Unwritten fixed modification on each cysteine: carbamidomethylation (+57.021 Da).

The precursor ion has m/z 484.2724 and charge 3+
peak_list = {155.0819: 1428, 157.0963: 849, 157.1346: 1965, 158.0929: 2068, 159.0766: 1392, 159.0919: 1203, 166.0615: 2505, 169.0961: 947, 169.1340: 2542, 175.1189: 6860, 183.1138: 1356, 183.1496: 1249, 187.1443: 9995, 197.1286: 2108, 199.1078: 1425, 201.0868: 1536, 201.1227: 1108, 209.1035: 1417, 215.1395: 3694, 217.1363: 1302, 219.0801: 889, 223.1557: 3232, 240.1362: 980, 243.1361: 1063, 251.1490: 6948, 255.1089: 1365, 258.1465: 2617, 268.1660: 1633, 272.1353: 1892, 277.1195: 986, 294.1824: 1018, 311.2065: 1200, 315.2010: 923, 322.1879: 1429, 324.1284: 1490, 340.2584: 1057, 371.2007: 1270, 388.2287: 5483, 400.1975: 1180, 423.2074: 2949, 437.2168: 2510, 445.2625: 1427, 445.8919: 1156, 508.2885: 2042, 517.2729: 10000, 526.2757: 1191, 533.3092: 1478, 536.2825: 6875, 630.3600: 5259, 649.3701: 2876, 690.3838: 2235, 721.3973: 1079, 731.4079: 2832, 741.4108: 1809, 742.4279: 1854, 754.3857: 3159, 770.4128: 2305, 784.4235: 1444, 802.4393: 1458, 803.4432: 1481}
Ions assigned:
175.1189	y_1+
388.2287	y_3+
517.2729	y_4+
630.3600	y_5+
731.4079	y_6+
802.4393	y_7+
251.1490	b_2+
322.1879	b_3+
437.2168	b_4+
536.2825	b_5+
649.3701	b_6+
158.0929	y_1-NH3+
272.1353	y_2-NH3+
371.2007	y_3-NH3+
784.4235	y_7-H2O+
803.4432	b_8-H2O+
223.1557	a_2+
508.2885	a_5+
187.1443	int(TL-CO)
197.1286	int(TL-H2O)
209.1035	int(HA)
215.1395	int(TL)
243.1361	int(LE)
324.1284	int(HAD)
Top hit: IHADVLATLEVNR (confidence 0.99)
Elemental formula: C63H107N19O20
Precursor mass error: +1.0 ppm
Matched intensity: 61%
Cleavages seen: 10 of 12
Protein match: Transcriptional regulator of the RpiR family (Rmet_4771, Q1LDZ3)
Measured neutral mass: 1449.795 Da
Residues whose order the peaks leave open: I1-H2, V11-N12

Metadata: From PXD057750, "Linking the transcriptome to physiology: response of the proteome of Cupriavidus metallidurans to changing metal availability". The origin of the sample is Cupriavidus metallidurans CH34. Recorded for this sample: medium: Tris-buffered mineral salt medium with sodium gluconate. The digestion used trypsin. Peptides were fragmented with HCD and the spectra were recorded on Orbitrap Exploris 480.